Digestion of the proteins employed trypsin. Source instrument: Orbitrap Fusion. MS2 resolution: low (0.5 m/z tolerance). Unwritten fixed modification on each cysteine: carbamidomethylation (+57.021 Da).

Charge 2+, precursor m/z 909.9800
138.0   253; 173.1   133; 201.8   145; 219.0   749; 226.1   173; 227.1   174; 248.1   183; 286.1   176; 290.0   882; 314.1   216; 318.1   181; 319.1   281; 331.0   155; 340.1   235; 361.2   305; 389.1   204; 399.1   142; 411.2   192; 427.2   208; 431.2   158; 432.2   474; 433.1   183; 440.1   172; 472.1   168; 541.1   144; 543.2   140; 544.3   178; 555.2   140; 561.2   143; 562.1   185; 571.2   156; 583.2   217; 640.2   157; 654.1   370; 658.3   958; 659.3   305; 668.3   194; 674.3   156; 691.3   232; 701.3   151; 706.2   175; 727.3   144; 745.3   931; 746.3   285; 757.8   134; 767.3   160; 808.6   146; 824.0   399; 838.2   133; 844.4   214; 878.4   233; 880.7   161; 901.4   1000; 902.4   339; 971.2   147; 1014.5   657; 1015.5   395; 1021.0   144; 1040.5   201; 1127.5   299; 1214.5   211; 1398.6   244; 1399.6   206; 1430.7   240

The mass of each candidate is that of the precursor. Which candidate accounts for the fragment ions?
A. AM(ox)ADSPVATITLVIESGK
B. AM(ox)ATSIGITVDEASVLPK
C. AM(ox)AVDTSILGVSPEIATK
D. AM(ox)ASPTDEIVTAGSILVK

Best fit: C

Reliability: high
Marked peaks: 219.0 is b2, 248.1 is y2, 290.0 is b3, 319.1 is y3, 361.2 is a4, 389.1 is b4, 432.2 is y4, 433.1 is y4 iso1, 543.2 is y5-H2O, 544.3 is y5-NH3, 561.2 is y5, 640.2 is y6-H2O, 658.3 is y6, 659.3 is y6 iso1, 674.3 is b7-H2O, 727.3 is y7-H2O, 745.3 is y7, 746.3 is y7 iso1, 844.4 is y8, 901.4 is y9, 902.4 is y9 iso1, 1014.5 is y10, 1015.5 is y10 iso1, 1127.5 is y11, 1214.5 is y12, 1430.7 is y14